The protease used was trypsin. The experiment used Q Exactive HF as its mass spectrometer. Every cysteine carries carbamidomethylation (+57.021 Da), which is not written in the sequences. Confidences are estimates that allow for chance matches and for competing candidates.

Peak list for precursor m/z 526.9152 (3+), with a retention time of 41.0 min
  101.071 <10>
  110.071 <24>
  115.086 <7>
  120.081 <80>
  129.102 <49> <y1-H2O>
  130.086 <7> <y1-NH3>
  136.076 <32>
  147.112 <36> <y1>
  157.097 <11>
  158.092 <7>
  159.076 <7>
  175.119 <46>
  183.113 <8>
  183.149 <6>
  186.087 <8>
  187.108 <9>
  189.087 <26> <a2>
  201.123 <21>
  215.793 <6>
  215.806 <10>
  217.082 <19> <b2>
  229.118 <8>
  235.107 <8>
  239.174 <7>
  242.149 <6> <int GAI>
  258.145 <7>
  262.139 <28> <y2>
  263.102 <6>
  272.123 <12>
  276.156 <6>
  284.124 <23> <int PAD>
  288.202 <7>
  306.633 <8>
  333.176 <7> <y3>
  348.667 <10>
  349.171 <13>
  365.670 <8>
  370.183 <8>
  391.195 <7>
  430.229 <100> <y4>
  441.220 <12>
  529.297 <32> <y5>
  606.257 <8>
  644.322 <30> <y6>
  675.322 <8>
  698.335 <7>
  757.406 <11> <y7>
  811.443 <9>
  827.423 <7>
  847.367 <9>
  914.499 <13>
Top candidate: SEKDSM[+15.9949]GAIDVPADK, 99%
Formula: C64H107N17O27S
Monoisotopic mass: 1577.7243 Da
Mass error: -0.3 ppm
Share of listed intensity explained: 44%
Cleavages seen: 8 of 14
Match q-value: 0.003